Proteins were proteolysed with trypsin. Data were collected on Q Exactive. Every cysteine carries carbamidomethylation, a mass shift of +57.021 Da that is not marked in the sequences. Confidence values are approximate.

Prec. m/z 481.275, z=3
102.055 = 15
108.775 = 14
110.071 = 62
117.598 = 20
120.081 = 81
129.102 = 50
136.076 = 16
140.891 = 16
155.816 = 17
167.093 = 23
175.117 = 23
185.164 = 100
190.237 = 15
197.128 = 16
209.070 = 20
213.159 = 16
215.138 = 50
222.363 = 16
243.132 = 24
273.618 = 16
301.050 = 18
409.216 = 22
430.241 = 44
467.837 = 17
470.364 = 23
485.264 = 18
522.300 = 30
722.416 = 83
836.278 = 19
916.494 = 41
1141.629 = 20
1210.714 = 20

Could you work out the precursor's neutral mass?
By the relation M = (m/z − 1.00728) × 3, M is 1440.803 Da.

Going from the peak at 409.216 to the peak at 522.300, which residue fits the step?
The residue matching the gap of 113.084 is leucine or isoleucine (L/I), residue mass 113.084.

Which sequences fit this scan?
VLELAGHSLLFSR (99%)

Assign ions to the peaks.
{"a2": 185.164, "y6": 722.416, "immonium F": 120.081, "immonium H": 110.071, "int LE-28": 215.138, "y7(2+)": 430.241, "y8": 916.494, "y4": 522.300, "int LE": 243.132, "y1": 175.117, "y3": 409.216, "y9-18(2+)": 485.264, "b2": 213.159, "immonium E": 102.055}

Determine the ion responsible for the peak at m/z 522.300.
The signal at m/z 522.300 corresponds to y4, namely the last 4 residues (LFSR), charge 1+.

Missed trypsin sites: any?
Count: 0.